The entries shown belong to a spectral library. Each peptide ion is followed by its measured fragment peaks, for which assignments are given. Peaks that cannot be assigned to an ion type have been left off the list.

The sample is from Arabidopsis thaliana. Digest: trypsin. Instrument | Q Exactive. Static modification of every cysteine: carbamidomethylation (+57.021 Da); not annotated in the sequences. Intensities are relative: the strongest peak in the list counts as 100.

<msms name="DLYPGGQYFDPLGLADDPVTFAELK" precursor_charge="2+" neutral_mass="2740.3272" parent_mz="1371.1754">
<mz>460.278 503.223 607.344 708.394 894.402 904.513 1019.547 1175.590 1205.600 1318.680 1375.711 1585.845 1700.880 1847.942</mz>
<relInt>3 5 4 7 3 28 10 28 24 6 21 100 34 21</relInt>
<ann>"y4" "internal-PGGQY" "y5" "y6" "b8" "y8" "y9" "y22++" "y11" "y12" "y13" "y15" "y16" "y17"</ann>
</msms>
Certainty: 0.99

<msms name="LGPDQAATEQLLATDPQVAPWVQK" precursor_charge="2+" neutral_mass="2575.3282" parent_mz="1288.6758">
<mz>374.241 454.245 511.258 560.320 565.267 582.295 625.335 636.302 653.327 657.374 679.357 728.411 736.364 754.379 827.480 883.421 993.471 1011.480 1052.592 1106.549 1124.563 1167.618 1219.625 1237.641 1268.672 1308.684 1339.705 1409.724 1452.790 1506.749 1565.865 1676.902 1693.920 1822.975 1924.021 1995.069</mz>
<relInt>7 4 9 3 5 8 4 4 7 71 2 37 5 4 7 7 10 14 100 12 28 24 8 18 37 10 59 7 54 10 30 10 32 26 43 36</relInt>
<ann>"y3" "internal-VAPW" "b5" "y4" "b6-NH3" "b6" "a7" "b7-NH3" "b7" "y5" "internal-PQVAPW" "y6" "b8-H2O" "b8" "y7" "b9" "b10-H2O" "b10" "y9" "b11-H2O" "b11" "y10" "b12-H2O" "b12" "y11" "b13" "y12" "b14" "y13" "b15-H2O" "y14" "y15-NH3" "y15" "y16" "y17" "y18"</ann>
</msms>
Certainty: 0.99